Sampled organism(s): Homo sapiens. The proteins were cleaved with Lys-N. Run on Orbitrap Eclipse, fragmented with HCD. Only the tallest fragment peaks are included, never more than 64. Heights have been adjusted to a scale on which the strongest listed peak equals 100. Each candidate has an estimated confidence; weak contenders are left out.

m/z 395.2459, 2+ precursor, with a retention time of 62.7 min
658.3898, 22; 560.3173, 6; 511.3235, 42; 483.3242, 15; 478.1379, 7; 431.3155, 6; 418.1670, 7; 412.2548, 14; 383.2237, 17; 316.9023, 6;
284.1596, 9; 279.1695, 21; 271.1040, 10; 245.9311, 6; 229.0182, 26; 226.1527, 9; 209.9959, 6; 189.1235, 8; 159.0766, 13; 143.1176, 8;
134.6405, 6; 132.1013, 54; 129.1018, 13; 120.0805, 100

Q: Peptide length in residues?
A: Number of residues: 7.

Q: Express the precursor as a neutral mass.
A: 788.477 Da, which is the difference m/z − 1.00728 multiplied by 2.

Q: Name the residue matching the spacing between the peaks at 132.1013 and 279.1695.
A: Measured gap 147.0682 versus residue mass 147.0684: a match to phenylalanine (F).

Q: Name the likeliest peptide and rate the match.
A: KPSVVFL (0.85); or KPVVSFI (0.10)
Different peptides fit this precursor.

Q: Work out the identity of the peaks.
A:
120.0805  imm F
132.1013  y1+
226.1527  b2+
279.1695  y2+
284.1596  int. PSV
412.2548  b4+
483.3242  a5+
511.3235  b5+
658.3898  b6+

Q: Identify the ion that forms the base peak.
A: m/z 120.0805 is assigned as imm F, that is, the immonium ion of phenylalanine.